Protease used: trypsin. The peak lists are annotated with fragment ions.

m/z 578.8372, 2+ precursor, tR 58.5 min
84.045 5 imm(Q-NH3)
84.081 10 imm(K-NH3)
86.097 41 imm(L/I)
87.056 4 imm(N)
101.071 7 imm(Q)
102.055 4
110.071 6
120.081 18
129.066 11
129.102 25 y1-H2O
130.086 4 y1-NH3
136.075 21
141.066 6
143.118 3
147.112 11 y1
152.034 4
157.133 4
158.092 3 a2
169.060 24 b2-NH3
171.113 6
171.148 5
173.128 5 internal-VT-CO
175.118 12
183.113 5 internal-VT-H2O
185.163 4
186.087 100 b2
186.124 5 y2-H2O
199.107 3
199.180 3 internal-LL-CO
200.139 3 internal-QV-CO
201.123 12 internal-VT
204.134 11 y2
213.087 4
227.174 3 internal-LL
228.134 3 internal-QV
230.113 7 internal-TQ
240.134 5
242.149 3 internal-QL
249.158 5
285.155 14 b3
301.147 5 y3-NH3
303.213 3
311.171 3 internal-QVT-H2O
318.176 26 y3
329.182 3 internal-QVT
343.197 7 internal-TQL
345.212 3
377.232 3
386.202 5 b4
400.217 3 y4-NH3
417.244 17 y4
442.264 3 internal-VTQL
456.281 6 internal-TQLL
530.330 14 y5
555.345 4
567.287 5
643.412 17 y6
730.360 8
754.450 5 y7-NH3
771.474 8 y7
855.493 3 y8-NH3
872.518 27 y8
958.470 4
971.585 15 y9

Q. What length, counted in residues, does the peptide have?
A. 11 residues.

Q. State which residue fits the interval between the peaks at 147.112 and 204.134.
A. The residue mass of glycine (G) is 57.021, which matches the gap of 57.022.

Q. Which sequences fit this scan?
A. GQVTQLLVNGK
Posterior probability: 99%

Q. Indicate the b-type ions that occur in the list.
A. b2, b3 and b4.